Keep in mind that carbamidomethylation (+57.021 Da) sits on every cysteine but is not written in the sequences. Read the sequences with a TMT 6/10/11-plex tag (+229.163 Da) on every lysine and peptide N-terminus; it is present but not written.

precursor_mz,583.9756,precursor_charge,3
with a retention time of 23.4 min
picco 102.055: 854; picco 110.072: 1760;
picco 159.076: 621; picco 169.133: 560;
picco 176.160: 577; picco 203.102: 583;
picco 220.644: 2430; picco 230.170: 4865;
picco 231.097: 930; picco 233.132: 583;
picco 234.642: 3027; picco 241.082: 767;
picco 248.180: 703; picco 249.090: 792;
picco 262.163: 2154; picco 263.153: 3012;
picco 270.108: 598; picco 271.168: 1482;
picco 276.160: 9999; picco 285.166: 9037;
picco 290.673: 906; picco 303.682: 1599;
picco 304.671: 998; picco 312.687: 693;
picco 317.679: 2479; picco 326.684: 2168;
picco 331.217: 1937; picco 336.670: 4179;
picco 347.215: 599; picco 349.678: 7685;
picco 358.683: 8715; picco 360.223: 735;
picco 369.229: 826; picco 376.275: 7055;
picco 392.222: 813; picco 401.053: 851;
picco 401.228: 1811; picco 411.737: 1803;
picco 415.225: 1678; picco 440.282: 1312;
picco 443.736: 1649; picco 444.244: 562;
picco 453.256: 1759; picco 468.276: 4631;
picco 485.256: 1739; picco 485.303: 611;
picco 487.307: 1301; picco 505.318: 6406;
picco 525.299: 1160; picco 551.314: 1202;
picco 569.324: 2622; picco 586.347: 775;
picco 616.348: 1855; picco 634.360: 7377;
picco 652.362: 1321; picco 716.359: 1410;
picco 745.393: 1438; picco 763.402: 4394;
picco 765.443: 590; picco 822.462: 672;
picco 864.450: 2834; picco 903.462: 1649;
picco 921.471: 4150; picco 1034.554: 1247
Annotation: immonium E 102.055, immonium H 110.072, GT internal 159.076, TE-CO internal 203.102, tag ion 230.170, TE internal 231.097, b(2)++ 234.642, TM(ox) internal 249.090, b(3)-H2O++ 276.160, b(3)++ 285.166, b(1) 331.217, b(4)-H2O++ 349.678, b(4)++ 358.683, y(1) 376.275, b(5)++ 415.225, a(2) 440.282, b(6)++ 443.736, b(2) 468.276, b(7)-H2O++ 485.256, y(2)-H2O 487.307, y(2) 505.318, b(3)-H2O 551.314, b(3) 569.324, y(3)-H2O 616.348, y(3) 634.360, b(4)-CH4SO 652.362, b(4) 716.359, y(4)-H2O 745.393, y(4) 763.402, b(5)-CH4SO 765.443, b(6)-CH4SO 822.462, y(5) 864.450, y(6)-H2O 903.462, y(6) 921.471, y(7) 1034.554
Proposed sequence: THTM(ox)LGTEEEK 99%
Modifications: oxidation on M4
Molecular formula: C68[13C]8H126N16[15N]2O26S
Calculated mass: 1748.9020 Da
Error: +1.7 ppm
Matched intensity: 74%
Bond coverage: 10 of 10
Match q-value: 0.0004

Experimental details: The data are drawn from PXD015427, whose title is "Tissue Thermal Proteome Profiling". The sample material stems from Rattus norvegicus. Digestion was done with trypsin. Spectra from Q Exactive, fragmentation method HCD.